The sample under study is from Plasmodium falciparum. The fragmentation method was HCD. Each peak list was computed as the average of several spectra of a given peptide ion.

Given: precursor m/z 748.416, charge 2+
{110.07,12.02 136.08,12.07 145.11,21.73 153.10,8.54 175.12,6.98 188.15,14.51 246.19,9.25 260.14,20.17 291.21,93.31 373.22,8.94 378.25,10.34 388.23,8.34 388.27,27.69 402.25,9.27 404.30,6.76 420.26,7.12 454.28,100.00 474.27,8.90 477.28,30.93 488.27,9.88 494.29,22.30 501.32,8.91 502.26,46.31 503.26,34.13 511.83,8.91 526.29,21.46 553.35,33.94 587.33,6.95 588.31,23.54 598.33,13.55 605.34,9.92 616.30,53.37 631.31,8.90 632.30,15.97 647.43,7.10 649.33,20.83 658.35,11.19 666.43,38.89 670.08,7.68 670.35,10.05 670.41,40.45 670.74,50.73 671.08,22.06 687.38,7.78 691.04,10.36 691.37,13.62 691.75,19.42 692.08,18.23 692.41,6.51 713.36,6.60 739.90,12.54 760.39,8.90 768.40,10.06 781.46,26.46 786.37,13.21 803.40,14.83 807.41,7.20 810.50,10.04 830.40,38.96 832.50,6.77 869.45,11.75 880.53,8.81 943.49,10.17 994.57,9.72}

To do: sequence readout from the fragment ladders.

The precursor has m/z 748.416 and charge 2+, which gives a neutral mass of 1494.817 Da.

Here is the y series, read from the C-terminus and starting from water plus a proton (19.018):
y1 291.21: +272.19 = K(+144.10)
y2 454.28: +163.07 = Y
y3 553.35: +99.07 = V
y4 666.43: +113.08 = L/I
y5 781.46: +115.03 = D
y6 880.53: +99.07 = V
y7 994.57: +114.04 = N
Taking the last y ion from MH+ leaves 501.25 = unidentified residues

b series, read from the N-terminus, beginning at a proton (1.007):
b1 260.14: +259.13 = D with the terminal +144.10
b2 373.22: +113.08 = L/I
b3 502.26: +129.04 = E
b4 616.30: +114.04 = N
b6 830.40: +214.10 = possibly D + V (order not shown)
b7 943.49: +113.09 = L/I
From the final b ion to the whole peptide (MH+ minus water): 534.32 = unidentified residues

[+144.1021]-DLENVDLVYK[+144.1021] matches; calculated mass 1494.817 Da. Caveat: nothing in these steps tells L from I.

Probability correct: 0.99
Fragment matches: 136.08 -> immonium Y; 145.11 -> intact tag; 260.14 -> b1; 291.21 -> y1; 373.22 -> b2; 454.28 -> y2; 474.27 -> a3; 502.26 -> b3; 553.35 -> y3; 588.31 -> a4; 616.30 -> b4; 666.43 -> y4; 739.90 -> p-NH3^2+; 781.46 -> y5; 830.40 -> b6; 880.53 -> y6; 943.49 -> b7; 994.57 -> y7